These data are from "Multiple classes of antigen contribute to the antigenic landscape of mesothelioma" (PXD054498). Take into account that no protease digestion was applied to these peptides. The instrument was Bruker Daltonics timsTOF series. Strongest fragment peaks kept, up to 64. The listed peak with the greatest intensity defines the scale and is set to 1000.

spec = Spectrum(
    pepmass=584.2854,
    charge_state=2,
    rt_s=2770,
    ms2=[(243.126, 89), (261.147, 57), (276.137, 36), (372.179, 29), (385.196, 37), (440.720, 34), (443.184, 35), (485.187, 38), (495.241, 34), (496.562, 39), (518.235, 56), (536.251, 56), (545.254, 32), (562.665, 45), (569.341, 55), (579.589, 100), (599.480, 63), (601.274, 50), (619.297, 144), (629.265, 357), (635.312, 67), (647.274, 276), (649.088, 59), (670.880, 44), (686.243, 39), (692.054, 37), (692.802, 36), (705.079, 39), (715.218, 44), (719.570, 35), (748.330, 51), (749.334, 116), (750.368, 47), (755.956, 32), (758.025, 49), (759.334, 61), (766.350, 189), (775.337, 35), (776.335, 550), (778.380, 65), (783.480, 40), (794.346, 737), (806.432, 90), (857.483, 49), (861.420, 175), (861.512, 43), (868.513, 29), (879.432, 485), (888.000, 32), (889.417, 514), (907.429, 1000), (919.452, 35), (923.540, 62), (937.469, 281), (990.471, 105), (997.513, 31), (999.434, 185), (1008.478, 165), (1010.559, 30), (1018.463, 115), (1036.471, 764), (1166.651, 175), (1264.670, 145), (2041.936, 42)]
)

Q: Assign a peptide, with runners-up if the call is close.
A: ETMREFLEL, probability 0.99

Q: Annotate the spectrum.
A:
y2	261.147
y6	806.432
y7	937.469
b4	518.235
b5	647.274
b6	794.346
b7	907.429
b8	1036.471
y7-H2O	919.452
b5-H2O	629.265
b6-H2O	776.335
b7-H2O	889.417
b8-H2O	1018.463
a6	766.350
a7	879.432
a8	1008.478

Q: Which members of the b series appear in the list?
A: b4, b5, b6, b7 and b8.

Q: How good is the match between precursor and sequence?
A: The expected m/z is 584.2894, making the error -6.8 ppm.